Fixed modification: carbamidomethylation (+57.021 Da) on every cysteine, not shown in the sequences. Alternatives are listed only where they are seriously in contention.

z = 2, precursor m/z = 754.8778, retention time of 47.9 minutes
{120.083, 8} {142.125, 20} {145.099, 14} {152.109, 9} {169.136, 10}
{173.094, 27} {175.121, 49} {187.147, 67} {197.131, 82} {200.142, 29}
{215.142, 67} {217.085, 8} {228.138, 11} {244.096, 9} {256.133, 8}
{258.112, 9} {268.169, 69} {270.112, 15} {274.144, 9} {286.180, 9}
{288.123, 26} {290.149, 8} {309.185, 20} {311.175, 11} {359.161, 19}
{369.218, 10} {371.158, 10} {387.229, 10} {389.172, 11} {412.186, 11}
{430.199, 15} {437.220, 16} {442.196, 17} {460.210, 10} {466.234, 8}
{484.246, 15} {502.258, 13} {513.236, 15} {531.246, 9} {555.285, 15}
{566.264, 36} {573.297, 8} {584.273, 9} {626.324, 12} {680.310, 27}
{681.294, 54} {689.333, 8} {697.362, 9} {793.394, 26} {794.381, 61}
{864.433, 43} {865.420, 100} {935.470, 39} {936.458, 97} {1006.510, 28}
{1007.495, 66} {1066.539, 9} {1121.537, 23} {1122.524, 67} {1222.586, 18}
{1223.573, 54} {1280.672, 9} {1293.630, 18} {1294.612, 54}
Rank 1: LTATDAAAIN(deam)EFDR (prob. 98%)
Calculated monoisotopic mass: 1507.7155 Da | Precursor mass error: +17.0 ppm | Intensity explained: 72% | Residues whose order the peaks leave open: L1-T2
Explained peaks:
175.121 → y1
290.149 → y2
437.220 → y3
566.264 → y4
681.294 → y5
794.381 → y6
865.420 → y7
936.458 → y8
1007.495 → y9
1122.524 → y10
1223.573 → y11
1294.612 → y12
215.142 → b2
286.180 → b3
387.229 → b4
502.258 → b5
573.297 → b6
689.333 → y13-18(2+)
197.131 → b2-18
268.169 → b3-18
369.218 → b4-18
484.246 → b5-18
555.285 → b6-18
626.324 → b7-18
697.362 → b8-18
187.147 → a2
145.099 → int. TA-28
173.094 → int. TA
217.085 → int. TD
256.133 → int. TAT-18
258.112 → int. DAA
270.112 → int. ATD-18
274.144 → int. TAT
288.123 → int. ATD
359.161 → int. ATDA
389.172 → int. TATD
120.083 → imm. F

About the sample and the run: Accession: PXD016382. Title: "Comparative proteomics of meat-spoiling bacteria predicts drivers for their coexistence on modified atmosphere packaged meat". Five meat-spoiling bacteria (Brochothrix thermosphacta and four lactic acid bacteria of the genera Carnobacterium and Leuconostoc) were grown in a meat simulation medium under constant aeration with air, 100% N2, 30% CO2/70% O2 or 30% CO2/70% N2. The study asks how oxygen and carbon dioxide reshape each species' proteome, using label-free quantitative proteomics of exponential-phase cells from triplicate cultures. Conditions of this sample: material: bacterial cells; medium: meat simulation medium; time: exponential growth phase. The proteins underwent trypsin digestion. Instrument and fragmentation method: Q Exactive HF-X, HCD.